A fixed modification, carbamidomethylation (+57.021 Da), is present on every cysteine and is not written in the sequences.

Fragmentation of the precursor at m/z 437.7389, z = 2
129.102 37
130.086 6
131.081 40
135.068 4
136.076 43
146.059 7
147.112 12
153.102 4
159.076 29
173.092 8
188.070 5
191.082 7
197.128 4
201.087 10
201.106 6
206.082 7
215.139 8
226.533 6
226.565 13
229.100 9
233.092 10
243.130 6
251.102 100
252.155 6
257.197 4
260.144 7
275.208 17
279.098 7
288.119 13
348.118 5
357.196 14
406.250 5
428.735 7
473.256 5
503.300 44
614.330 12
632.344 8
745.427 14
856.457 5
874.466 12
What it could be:
1. ELEPMKK: high
Elemental formula: C38H67N9O12S
Monoisotopic mass: 873.4630 Da
Error: +0.3 ppm
Matched intensity: 38%
Bonds covered: 6 of 6
Source protein: Uncharacterized protein (Ferpe_1343, H9UD27)
Position in protein: 610-616
Measured neutral mass: 873.463 Da
Specificity: one end was not made by the enzyme
Residues whose order the peaks leave open: none
Interpreted peaks:
y4 503.300
y1-H2O 129.102
y2 275.208
y6 745.427
int(PMK) 357.196
y5-H2O 614.330
p 874.466
y1 147.112
a2 215.139
y5 632.344
p-H2O++ 428.735
y4++ 252.155
y1-NH3 130.086
b2 243.130
y3 406.250
y2-H2O 257.197

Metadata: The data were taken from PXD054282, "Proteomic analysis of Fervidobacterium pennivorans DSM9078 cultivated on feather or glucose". organism=Fervidobacterium pennivorans DSM 9078. Sample details: strain: DSM 9078; genome: CP003260. Cleaved with trypsin. Spectra from Orbitrap Exploris 480.